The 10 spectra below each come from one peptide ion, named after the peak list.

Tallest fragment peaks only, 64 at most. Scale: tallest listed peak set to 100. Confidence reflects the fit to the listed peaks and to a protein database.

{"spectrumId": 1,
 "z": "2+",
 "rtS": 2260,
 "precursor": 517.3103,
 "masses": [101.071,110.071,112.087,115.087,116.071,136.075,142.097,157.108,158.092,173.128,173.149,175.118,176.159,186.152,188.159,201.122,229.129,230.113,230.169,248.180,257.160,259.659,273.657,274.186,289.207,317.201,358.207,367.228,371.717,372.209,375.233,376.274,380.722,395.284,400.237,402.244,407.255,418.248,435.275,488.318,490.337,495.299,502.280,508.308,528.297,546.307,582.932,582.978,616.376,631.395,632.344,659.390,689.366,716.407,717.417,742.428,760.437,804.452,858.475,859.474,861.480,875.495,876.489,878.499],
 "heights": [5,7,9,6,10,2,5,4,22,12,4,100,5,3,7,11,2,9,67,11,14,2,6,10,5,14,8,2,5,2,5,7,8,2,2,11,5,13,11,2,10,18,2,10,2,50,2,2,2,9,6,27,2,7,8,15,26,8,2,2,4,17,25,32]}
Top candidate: (tmt)-STQITVR (confidence 0.99)
Elemental formula: C41[13C]4H81N12[15N]O14; Monoisotopic mass: 1032.6130 Da
Ion assignments: 175.12 [y1] | 230.17 [intact tag] | 546.31 [b3] | 659.39 [b4] | 760.44 [b5] | 158.09 [y1-17] | 742.43 [b5-18] | 317.20 [b1] | 257.16 [y2-17] | 418.25 [b2] | 173.13 [internal-TV-28] | 201.12 [internal-TV] | 508.31 [precursor-18^2] | 274.19 [y2] | 230.11 [internal-TQ] | 112.09 [imm R-17] | 631.40 [a4] | 717.42 [y6] | 358.21 [y3-17] | 101.07 [imm Q] | 375.23 [y3] | 289.21 [a1] | 157.11 [y1-18] | 400.24 [b2-18] | 488.32 [y4] | 616.38 [y5] | 528.30 [b3-18]

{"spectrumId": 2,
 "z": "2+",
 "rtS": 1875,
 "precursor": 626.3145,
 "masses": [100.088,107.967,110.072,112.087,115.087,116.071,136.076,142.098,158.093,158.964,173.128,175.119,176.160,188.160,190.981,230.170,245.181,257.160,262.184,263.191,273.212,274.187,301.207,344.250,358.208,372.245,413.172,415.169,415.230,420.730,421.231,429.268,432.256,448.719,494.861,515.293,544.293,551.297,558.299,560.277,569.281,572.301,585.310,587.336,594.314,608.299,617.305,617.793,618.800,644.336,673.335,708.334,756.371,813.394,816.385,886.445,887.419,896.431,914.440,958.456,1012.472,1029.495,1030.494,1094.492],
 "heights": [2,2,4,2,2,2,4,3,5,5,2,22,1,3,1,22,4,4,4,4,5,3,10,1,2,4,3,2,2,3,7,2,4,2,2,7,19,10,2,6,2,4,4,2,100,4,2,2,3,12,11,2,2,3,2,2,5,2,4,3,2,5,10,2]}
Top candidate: (tmt)-AAGDEM(ox)GTVR (confidence 0.99)
Elemental formula: C47[13C]4H87N14[15N]O19S; Monoisotopic mass: 1250.6128 Da
Ion assignments: 594.31 [precursor-64^2] | 230.17 [intact tag] | 175.12 [y1] | 544.29 [b4] | 644.34 [y6-64] | 673.34 [b5] | 301.21 [b1] | 515.29 [y5-64] | 158.09 [y1-17] | 273.21 [a1] | 887.42 [y9-64] | 914.44 [b8-64] | 432.26 [y4] | 372.25 [b2] | 257.16 [y2-17] | 274.19 [y2] | 813.39 [b7-64] | 816.39 [y8-64] | 429.27 [b3] | 756.37 [b6-64] | 358.21 [y3-17] | 112.09 [imm R-17] | 617.31 [precursor-18^2] | 708.33 [y6] | 415.23 [y4-17] | 344.25 [a2]

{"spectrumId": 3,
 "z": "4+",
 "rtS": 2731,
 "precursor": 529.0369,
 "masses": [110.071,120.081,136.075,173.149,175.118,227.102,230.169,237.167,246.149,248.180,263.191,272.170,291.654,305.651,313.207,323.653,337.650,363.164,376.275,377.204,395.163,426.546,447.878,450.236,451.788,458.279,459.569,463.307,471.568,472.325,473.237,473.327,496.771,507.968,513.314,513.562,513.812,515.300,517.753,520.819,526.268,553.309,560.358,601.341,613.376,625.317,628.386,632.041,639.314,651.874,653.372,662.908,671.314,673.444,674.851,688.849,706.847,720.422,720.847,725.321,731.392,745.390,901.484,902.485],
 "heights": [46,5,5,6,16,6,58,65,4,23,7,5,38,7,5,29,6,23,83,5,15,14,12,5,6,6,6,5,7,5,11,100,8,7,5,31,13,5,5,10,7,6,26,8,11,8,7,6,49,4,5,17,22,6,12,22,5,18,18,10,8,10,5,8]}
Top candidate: (tmt)-M(ox)C(cam)HDVARPEVLSPK(tmt) (confidence 0.99)
Elemental formula: C85[13C]8H155N23[15N]2O26S2; Monoisotopic mass: 2112.1226 Da
Ion assignments: 473.33 [y2] | 376.28 [y1] | 237.17 [y2^2] | 230.17 [intact tag] | 110.07 [imm H] | 560.36 [y3] | 671.31 [b9^2] | 720.42 [y11^2] | 720.85 [b10^2] | 662.91 [y10^2] | 395.16 [b4^2] | 447.88 [b9^3] | 473.24 [b2-64] | 613.38 [y9^2] | 725.32 [b4-64] | 227.10 [internal-PE] | 337.65 [b3^2] | 673.44 [y4] | 272.17 [y3-17^2] | 377.20 [b1]

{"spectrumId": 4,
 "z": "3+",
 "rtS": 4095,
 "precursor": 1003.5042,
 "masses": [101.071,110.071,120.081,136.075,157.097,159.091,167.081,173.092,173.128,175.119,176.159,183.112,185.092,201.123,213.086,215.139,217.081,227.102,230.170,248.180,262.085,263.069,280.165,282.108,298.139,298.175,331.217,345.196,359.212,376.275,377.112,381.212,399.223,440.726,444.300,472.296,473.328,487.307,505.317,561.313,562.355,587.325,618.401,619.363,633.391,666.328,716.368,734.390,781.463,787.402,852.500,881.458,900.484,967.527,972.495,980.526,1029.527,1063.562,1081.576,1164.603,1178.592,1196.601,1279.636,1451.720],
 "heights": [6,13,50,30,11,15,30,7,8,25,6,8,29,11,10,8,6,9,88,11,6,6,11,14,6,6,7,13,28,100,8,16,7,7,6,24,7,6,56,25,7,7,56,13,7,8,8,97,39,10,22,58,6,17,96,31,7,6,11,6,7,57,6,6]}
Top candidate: (tmt)-ELFDFVTDPSITADNM(ox)DAYLEK(tmt) (confidence 0.90)
Elemental formula: C129[13C]8H208N26[15N]2O45S; Monoisotopic mass: 3007.4778 Da
Ion assignments: 376.28 [y1] | 734.39 [b4] | 230.17 [intact tag] | 881.46 [b5] | 1196.60 [b8] | 505.32 [y2] | 618.40 [y3] | 120.08 [imm F] | 781.46 [y4] | 980.53 [b6] | 167.08 [internal-PS-18] | 136.08 [imm Y] | 185.09 [internal-PS] | 359.21 [b1] | 472.30 [b2] | 852.50 [y5] | 967.53 [y6] | 619.36 [b3] | 157.10 [internal-PS-28] | 201.12 [internal-VT] | 1081.58 [b7] | 280.17 [internal-PSI-18] | 213.09 [internal-DP] | 173.13 [internal-VT-28] | 215.14 [internal-IT] | 377.11 [internal-DNM(ox)] | 183.11 [internal-VT-18] | 331.22 [a1] | 1178.59 [b8-18] | 173.09 [internal-TA] | 399.22 [internal-PSIT] | 487.31 [y2-18] | 263.07 [internal-M(ox)D] | 444.30 [a2] | 262.09 [internal-NM(ox)] | 1279.64 [y9-64] | 298.18 [internal-PSI] | 1164.60 [y8-64] | 217.08 [internal-TD] | 1451.72 [y11-64] | 1063.56 [b7-18]

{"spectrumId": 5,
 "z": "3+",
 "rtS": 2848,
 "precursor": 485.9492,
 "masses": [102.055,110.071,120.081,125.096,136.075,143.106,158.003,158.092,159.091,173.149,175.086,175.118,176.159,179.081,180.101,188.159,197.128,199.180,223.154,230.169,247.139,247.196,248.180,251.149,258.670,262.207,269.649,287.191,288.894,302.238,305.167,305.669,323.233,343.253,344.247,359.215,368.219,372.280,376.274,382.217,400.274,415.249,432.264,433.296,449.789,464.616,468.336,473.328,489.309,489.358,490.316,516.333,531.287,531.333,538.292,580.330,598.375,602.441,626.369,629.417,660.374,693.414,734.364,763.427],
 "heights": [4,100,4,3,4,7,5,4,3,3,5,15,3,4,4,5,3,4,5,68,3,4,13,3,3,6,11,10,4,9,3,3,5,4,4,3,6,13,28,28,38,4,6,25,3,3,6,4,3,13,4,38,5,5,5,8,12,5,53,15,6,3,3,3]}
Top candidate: (tmt)-GIPEHLM(ox)GK(tmt) (confidence 0.99)
Elemental formula: C59[13C]8H112N14[15N]2O17S; Monoisotopic mass: 1454.8321 Da
Ion assignments: 110.07 [imm H] | 230.17 [intact tag] | 626.37 [b4] | 400.27 [b2] | 516.33 [y3-64] | 376.27 [y1] | 382.22 [b5^2] | 433.30 [y2] | 629.42 [y4-64] | 372.28 [a2] | 598.38 [a4] | 287.19 [b1] | 580.33 [y3] | 223.15 [internal-HL-28] | 102.06 [imm E] | 251.15 [internal-HL] | 763.43 [b5] | 464.62 [precursor-64^3] | 693.41 [y4]

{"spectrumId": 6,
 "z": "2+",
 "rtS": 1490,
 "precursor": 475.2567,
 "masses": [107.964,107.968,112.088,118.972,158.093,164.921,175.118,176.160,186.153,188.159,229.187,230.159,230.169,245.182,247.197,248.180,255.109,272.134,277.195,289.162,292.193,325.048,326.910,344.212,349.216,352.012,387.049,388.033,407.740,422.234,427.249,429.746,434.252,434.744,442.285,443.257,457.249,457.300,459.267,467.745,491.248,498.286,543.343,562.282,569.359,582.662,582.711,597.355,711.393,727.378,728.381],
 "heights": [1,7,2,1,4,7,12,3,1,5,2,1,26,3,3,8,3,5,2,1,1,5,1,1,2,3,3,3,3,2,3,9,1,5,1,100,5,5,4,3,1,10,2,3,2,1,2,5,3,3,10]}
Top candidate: (tmt)-GGM(ox)AVNR (confidence 0.90)
Elemental formula: C35[13C]4H69N12[15N]O12S; Monoisotopic mass: 948.5014 Da
Ion assignments: 443.26 [precursor-64^2] | 230.17 [intact tag] | 175.12 [y1] | 498.29 [b4-64] | 272.13 [y2-17] | 597.36 [b5-64] | 459.27 [y4] | 158.09 [y1-17] | 562.28 [b4] | 711.39 [b6-64] | 427.25 [b3-64] | 112.09 [imm R-17] | 344.21 [b2] | 289.16 [y2] | 491.25 [b3]

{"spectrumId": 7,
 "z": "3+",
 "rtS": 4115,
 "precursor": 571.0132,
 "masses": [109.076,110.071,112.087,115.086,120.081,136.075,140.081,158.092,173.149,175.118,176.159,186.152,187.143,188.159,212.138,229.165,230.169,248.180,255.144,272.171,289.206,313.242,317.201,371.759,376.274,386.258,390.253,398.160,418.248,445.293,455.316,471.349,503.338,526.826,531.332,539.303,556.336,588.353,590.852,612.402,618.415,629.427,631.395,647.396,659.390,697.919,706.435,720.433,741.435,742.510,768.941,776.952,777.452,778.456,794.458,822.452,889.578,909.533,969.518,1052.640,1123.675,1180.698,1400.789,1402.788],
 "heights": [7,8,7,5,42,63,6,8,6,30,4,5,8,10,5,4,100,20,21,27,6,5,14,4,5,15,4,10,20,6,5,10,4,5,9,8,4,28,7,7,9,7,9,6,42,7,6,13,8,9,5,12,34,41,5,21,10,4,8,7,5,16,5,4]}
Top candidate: (tmt)-STIGAYFLK(tmt)PR (confidence 0.99)
Elemental formula: C75[13C]8H133N17[15N]2O19; Monoisotopic mass: 1710.0234 Da
Ion assignments: 230.17 [intact tag] | 136.08 [imm Y] | 120.08 [imm F] | 659.39 [b5] | 175.12 [y1] | 588.35 [b4] | 272.17 [y2] | 822.45 [b6] | 255.14 [y2-17] | 418.25 [b2] | 1180.70 [y8] | 317.20 [b1] | 720.43 [b9^2] | 889.58 [y5] | 471.35 [internal-LK(tmt)] | 742.51 [y4] | 618.42 [internal-FLK(tmt)] | 531.33 [b3] | 631.40 [a5] | 969.52 [b7] | 158.09 [y1-17] | 112.09 [imm R-17] | 629.43 [y3] | 612.40 [y3-17] | 697.92 [y10^2] | 590.85 [y8^2] | 1052.64 [y6] | 647.40 [y9^2] | 445.29 [y5^2] | 289.21 [a1] | 794.46 [a6] | 526.83 [y6^2] | 455.32 [internal-K(tmt)P] | 1123.68 [y7] | 503.34 [a3] | 390.25 [a2] | 371.76 [y4^2]

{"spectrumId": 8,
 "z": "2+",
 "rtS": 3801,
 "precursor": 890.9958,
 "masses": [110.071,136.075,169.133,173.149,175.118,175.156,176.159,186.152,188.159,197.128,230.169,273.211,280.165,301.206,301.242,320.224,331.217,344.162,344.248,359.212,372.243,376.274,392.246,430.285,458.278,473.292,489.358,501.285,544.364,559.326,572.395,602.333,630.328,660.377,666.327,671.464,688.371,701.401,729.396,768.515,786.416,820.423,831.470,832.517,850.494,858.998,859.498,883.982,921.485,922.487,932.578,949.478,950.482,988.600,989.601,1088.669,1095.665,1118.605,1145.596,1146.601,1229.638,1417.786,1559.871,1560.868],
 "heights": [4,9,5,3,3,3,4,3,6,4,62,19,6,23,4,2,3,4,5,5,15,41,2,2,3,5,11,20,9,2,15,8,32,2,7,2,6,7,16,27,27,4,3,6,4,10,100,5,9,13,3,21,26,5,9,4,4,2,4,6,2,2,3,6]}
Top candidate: (tmt)-AAEEVGYPVM(ox)IK(tmt) (confidence 0.99)
Elemental formula: C75[13C]8H135N15[15N]2O23S; Monoisotopic mass: 1779.9847 Da
Ion assignments: 230.17 [intact tag] | 376.27 [y1] | 630.33 [b4] | 786.42 [b6] | 768.52 [y5-64] | 950.48 [b7 13C] | 301.21 [b1] | 949.48 [b7] | 501.29 [b3] | 273.21 [a1] | 729.40 [b5] | 572.40 [y3-64] | 372.24 [b2] | 489.36 [y2] | 859.00 [precursor-64^2] | 136.08 [imm Y] | 921.49 [a7] | 602.33 [a4] | 701.40 [a5] | 832.52 [y5] | 1146.60 [b9 13C] | 473.29 [a3] | 988.60 [y7-64] | 344.25 [a2] | 1145.60 [b9] | 344.16 [internal-PVM(ox)] | 671.46 [y4-64]

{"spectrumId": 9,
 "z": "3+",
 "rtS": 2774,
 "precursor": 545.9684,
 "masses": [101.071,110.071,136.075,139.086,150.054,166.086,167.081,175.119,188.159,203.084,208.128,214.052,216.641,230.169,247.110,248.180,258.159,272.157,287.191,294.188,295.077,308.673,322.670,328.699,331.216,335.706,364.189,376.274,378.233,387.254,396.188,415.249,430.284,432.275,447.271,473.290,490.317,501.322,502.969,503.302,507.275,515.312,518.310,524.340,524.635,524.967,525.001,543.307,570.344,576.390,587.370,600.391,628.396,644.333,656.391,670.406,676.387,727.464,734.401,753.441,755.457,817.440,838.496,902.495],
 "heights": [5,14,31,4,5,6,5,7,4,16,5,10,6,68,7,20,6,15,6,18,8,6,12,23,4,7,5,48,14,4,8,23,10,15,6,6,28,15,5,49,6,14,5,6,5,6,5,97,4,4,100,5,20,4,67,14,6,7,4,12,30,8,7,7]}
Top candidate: (tmt)-GQQLVM(ox)M(ox)PNK(tmt) (confidence 0.99)
Elemental formula: C64[13C]8H124N16[15N]2O20S2; Monoisotopic mass: 1634.8890 Da
Ion assignments: 587.37 [y3] | 543.31 [b3] | 230.17 [intact tag] | 656.39 [b4] | 376.27 [y1] | 755.46 [b5] | 490.32 [y2] | 415.25 [b2] | 628.40 [a4] | 294.19 [y3^2] | 515.31 [a3] | 670.41 [y4-64] | 295.08 [internal-M(ox)M(ox)] | 817.44 [y5-64] | 727.46 [a5] | 902.50 [b6] | 838.50 [b6-64] | 247.11 [internal-VM(ox)] | 473.29 [y2-17] | 524.97 [precursor-64^3 13C] | 287.19 [b1] | 101.07 [imm Q] | 524.64 [precursor-64^3] | 734.40 [y4] | 387.25 [a2] | 570.34 [y3-17]

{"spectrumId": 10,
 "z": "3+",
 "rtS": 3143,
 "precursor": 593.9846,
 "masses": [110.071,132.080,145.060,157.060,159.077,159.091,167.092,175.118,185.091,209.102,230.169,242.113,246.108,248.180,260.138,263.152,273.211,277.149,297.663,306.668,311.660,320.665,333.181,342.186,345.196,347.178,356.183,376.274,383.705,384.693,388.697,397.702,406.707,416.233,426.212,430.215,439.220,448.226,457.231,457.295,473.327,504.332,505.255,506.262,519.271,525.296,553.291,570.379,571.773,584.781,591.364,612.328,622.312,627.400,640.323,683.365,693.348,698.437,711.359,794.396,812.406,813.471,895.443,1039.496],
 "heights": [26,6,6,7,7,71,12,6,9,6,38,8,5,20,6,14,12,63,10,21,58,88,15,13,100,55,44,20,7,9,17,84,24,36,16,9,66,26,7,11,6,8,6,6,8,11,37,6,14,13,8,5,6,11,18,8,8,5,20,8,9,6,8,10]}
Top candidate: (tmt)-LNLGADSDSSSQK(tmt) (confidence 0.90)
Elemental formula: C68[13C]8H128N18[15N]2O28; Monoisotopic mass: 1778.9416 Da
Ion assignments: 230.17 [intact tag] | 376.27 [y1] | 457.30 [b2] | 627.40 [b4] | 591.36 [y3] | 504.33 [y2] | 570.38 [b3] | 813.47 [b6] | 698.44 [b5]

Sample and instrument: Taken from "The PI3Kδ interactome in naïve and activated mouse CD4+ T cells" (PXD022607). Organism of origin: Mus musculus. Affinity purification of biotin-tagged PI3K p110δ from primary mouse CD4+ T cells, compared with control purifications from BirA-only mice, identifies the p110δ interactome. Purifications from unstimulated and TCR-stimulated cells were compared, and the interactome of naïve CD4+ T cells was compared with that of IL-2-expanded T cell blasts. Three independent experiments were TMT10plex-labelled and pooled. Conditions of this sample: material: CD4+ T cell blasts; extract: streptavidin affinity purification; mixed: p110δ-AviTag vs control pull-down, unstimulated vs TCR-stimulated. The peptides result from digestion with trypsin. Fragmentation was carried out by HCD, with Q Exactive Plus as the instrument.